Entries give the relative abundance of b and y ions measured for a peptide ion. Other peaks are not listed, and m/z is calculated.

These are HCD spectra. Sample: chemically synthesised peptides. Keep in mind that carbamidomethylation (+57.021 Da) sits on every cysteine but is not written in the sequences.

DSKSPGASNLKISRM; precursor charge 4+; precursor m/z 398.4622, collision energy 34
m=150.058 i=10 (y1)
m=203.066 i=4 (b2)
m=306.159 i=5 (y2)
m=317.689 i=9 (y5^2)
m=331.161 i=14 (b3)
m=374.231 i=10 (y6^2)
m=391.885 i=17 (y11^3)
m=393.191 i=39 (y3)
m=418.193 i=49 (b4)
m=431.252 i=14 (y7^2)
m=463.594 i=3 (y13^3)
m=474.768 i=58 (y8^2)
m=506.276 i=100 (y4)
m=510.287 i=41 (y9^2)
m=538.798 i=78 (y10^2)
m=572.267 i=6 (b6)
m=587.324 i=51 (y11^2)
m=630.840 i=17 (y12^2)
m=634.370 i=69 (y5)
m=747.455 i=25 (y6)
m=861.497 i=9 (y7)
m=948.530 i=10 (y8)
m=1076.588 i=7 (y10)

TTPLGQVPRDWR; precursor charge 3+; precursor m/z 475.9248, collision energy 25
m=175.119 i=1 (y1)
m=203.103 i=17 (b2)
m=361.198 i=28 (y2)
m=365.193 i=1 (y5^2)
m=414.727 i=1 (y6^2)
m=476.225 i=2 (y3)
m=478.757 i=1 (y7^2)
m=507.267 i=20 (y8^2)
m=563.809 i=16 (y9^2)
m=612.336 i=100 (y10^2)
m=662.860 i=1 (y11^2)

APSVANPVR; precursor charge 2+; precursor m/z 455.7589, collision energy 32
m=169.097 i=22 (b2)
m=175.119 i=12 (y1)
m=256.129 i=11 (b3)
m=274.187 i=1 (y2)
m=278.664 i=1 (y5^2)
m=328.198 i=1 (y6^2)
m=355.198 i=6 (b4)
m=371.240 i=19 (y3)
m=420.240 i=55 (y8^2)
m=426.235 i=1 (b5)
m=485.283 i=24 (y4)
m=540.278 i=1 (b6)
m=556.320 i=72 (y5)
m=655.389 i=34 (y6)
m=742.421 i=100 (y7)
m=839.473 i=7 (y8)

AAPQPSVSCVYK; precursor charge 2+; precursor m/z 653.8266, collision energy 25
m=143.081 i=1 (b2)
m=147.113 i=1 (y1)
m=240.134 i=1 (b3)
m=310.176 i=1 (y2)
m=368.193 i=3 (b4)
m=409.245 i=1 (y3)
m=465.246 i=1 (b5)
m=470.234 i=3 (y8^2)
m=534.263 i=1 (y9^2)
m=552.278 i=1 (b6)
m=569.275 i=1 (y4)
m=582.790 i=100 (y10^2)
m=618.308 i=2 (y11^2)
m=651.346 i=1 (b7)
m=656.307 i=2 (y5)
m=738.378 i=1 (b8)
m=755.376 i=1 (y6)
m=842.408 i=1 (y7)
m=939.460 i=54 (y8)
m=997.477 i=1 (b10)
m=1067.519 i=1 (y9)
m=1160.541 i=1 (b11)
m=1164.572 i=2 (y10)

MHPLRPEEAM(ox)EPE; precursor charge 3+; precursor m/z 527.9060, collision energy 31
m=148.060 i=5 (y1)
m=245.113 i=78 (y2)
m=269.107 i=100 (b2)
m=366.159 i=1 (b3)
m=479.243 i=1 (b4)
m=495.745 i=3 (b8^2)
m=531.263 i=18 (b9^2)
m=604.781 i=17 (b10^2)
m=635.345 i=2 (b5)
m=669.302 i=16 (b11^2)
m=990.483 i=1 (b8)
m=1061.520 i=2 (b9)
m=1208.555 i=1 (b10)

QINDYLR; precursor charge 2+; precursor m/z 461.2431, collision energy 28
m=175.119 i=25 (y1)
m=242.150 i=7 (b2)
m=288.203 i=27 (y2)
m=340.672 i=8 (y5^2)
m=356.193 i=1 (b3)
m=397.214 i=1 (y6^2)
m=451.266 i=44 (y3)
m=566.293 i=34 (y4)
m=680.336 i=100 (y5)
m=793.420 i=9 (y6)

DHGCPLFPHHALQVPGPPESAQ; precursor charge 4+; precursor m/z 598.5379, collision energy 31
m=147.076 i=86 (y1)
m=218.114 i=17 (y2)
m=253.093 i=34 (b2)
m=284.103 i=2 (b5^2)
m=305.146 i=6 (y3)
m=310.115 i=8 (b3)
m=340.645 i=3 (b6^2)
m=414.179 i=2 (b7^2)
m=461.552 i=2 (b12^3)
m=470.145 i=35 (b4)
m=504.238 i=17 (b13^3)
m=531.235 i=10 (b9^2)
m=531.241 i=10 (y5)
m=537.261 i=9 (b14^3)
m=567.198 i=4 (b5)
m=588.619 i=13 (b16^3)
m=599.764 i=13 (b10^2)
m=628.294 i=28 (y6)
m=635.283 i=31 (b11^2)
m=665.841 i=1 (y13^2)
m=680.282 i=17 (b6)
m=691.825 i=54 (b12^2)
m=755.854 i=100 (b13^2)
m=782.368 i=39 (y8)
m=782.897 i=2 (y15^2)
m=805.388 i=77 (b14^2)
m=827.350 i=21 (b7)
m=853.915 i=3 (b15^2)
m=882.425 i=46 (b16^2)
m=924.403 i=1 (b8)
m=1061.462 i=6 (b9)
m=1269.558 i=2 (b11)
m=1382.642 i=2 (b12)

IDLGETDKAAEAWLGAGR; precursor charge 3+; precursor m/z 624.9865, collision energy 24
m=175.119 i=2 (y1)
m=229.118 i=31 (b2)
m=232.140 i=3 (y2)
m=237.145 i=4 (y5^2)
m=303.178 i=6 (y3)
m=330.185 i=10 (y6^2)
m=342.202 i=7 (b3)
m=360.199 i=100 (y4)
m=365.703 i=3 (y7^2)
m=399.224 i=3 (b4)
m=472.240 i=2 (b9^2)
m=473.283 i=50 (y5)
m=507.759 i=3 (b10^2)
m=528.266 i=6 (b5)
m=565.309 i=2 (y11^2)
m=572.280 i=12 (b11^2)
m=607.799 i=15 (b12^2)
m=622.823 i=3 (y12^2)
m=659.362 i=31 (y6)
m=673.347 i=19 (y13^2)
m=700.838 i=16 (b13^2)
m=730.399 i=14 (y7)
m=737.868 i=8 (y14^2)
m=744.341 i=2 (b7)
m=757.380 i=12 (b14^2)
m=766.379 i=55 (y15^2)
m=822.921 i=50 (y16^2)
m=859.442 i=8 (y8)
m=872.436 i=3 (b8)
m=880.434 i=38 (y17^2)
m=930.479 i=3 (y9)
m=943.473 i=4 (b9)
m=1001.516 i=3 (y10)
m=1014.510 i=3 (b10)
m=1143.553 i=7 (b11)
m=1214.590 i=20 (b12)
m=1400.669 i=5 (b13)

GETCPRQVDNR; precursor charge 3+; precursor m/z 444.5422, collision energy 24
m=175.119 i=1 (y1)
m=187.071 i=14 (b2)
m=252.132 i=1 (y4^2)
m=288.119 i=2 (b3)
m=289.162 i=17 (y2)
m=394.212 i=1 (y6^2)
m=404.189 i=2 (y3)
m=442.738 i=39 (y7^2)
m=448.150 i=1 (b4)
m=503.257 i=1 (y4)
m=522.754 i=18 (y8^2)
m=573.278 i=100 (y9^2)
m=631.316 i=1 (y5)
m=637.799 i=1 (y10^2)
m=829.362 i=1 (b7)

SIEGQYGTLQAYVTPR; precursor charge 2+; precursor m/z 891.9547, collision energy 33
m=175.119 i=12 (y1)
m=201.123 i=49 (b2)
m=272.172 i=53 (y2)
m=330.166 i=18 (b3)
m=373.219 i=66 (y3)
m=387.187 i=6 (b4)
m=472.288 i=25 (y4)
m=515.246 i=8 (b5)
m=634.835 i=1 (y11^2)
m=635.351 i=37 (y5)
m=678.309 i=5 (b6)
m=706.388 i=43 (y6)
m=735.331 i=1 (b7)
m=834.447 i=47 (y7)
m=947.531 i=33 (y8)
m=1048.579 i=23 (y9)
m=1077.521 i=1 (b10)
m=1105.600 i=100 (y10)
m=1148.558 i=1 (b11)
m=1268.663 i=68 (y11)
m=1311.622 i=1 (b12)
m=1396.722 i=6 (y12)
m=1410.690 i=1 (b13)
m=1453.743 i=18 (y13)
m=1582.786 i=8 (y14)

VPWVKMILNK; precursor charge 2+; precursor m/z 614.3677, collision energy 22
m=147.113 i=13 (y1)
m=197.128 i=11 (b2)
m=261.156 i=8 (y2)
m=374.240 i=4 (y3)
m=383.208 i=10 (b3)
m=482.276 i=6 (b4)
m=516.307 i=52 (y8^2)
m=564.834 i=100 (y9^2)
m=610.371 i=5 (b5)
m=618.364 i=8 (y5)
m=746.459 i=17 (y6)
m=845.528 i=12 (y7)
m=854.496 i=5 (b7)
m=967.580 i=8 (b8)
m=1031.607 i=18 (y8)
m=1081.623 i=4 (b9)

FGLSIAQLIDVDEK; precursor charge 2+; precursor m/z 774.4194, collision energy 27
m=147.113 i=9 (y1)
m=205.097 i=19 (b2)
m=276.155 i=6 (y2)
m=318.181 i=15 (b3)
m=391.182 i=23 (y3)
m=405.213 i=24 (b4)
m=589.334 i=9 (b6)
m=605.278 i=31 (y5)
m=717.393 i=6 (b7)
m=718.362 i=36 (y6)
m=830.477 i=8 (b8)
m=831.446 i=40 (y7)
m=959.504 i=40 (y8)
m=1030.542 i=100 (y9)
m=1058.588 i=9 (b10)
m=1143.626 i=19 (y10)
m=1230.658 i=35 (y11)